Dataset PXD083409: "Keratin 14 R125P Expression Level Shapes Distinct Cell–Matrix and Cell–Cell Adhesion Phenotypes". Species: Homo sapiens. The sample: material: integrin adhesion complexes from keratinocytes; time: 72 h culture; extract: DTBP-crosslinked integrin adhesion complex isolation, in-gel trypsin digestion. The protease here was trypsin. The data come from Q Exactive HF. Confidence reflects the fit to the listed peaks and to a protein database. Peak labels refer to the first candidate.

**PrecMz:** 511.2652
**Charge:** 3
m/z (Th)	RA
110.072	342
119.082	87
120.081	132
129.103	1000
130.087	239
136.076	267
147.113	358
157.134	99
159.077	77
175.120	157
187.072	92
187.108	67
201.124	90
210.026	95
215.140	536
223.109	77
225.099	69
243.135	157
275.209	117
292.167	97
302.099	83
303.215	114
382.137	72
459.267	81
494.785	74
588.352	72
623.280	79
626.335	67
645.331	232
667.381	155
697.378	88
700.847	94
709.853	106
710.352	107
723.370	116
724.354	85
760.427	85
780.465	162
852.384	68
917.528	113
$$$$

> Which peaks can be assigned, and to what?
147.11: y1
275.21: y2
667.38: y5
780.47: y6
917.53: y7
459.27: y7^2
494.79: y8^2
645.33: y11^2
709.85: y12^2
243.14: b2
129.10: y1-H2O
130.09: y1-NH3
700.85: y12-H2O^2
215.14: a2
159.08: internal-EG-CO
187.07: internal-EG
292.17: internal-YK
302.10: internal-GED
110.07: immonium H
136.08: immonium Y
710.35: y12^2 isotope

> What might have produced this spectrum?
LEGEDAHLTQYKK (almost certain, 99%)

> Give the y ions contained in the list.
y1, y2, y5, y6, y7, y8, y11 and y12.

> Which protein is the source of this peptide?
Keratin, type I cytoskeletal 17 (KRT17, Q04695), residues 388 to 400.

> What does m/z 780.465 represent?
m/z 780.465, ion y6, the last 6 residues (LTQYKK), charge 1+.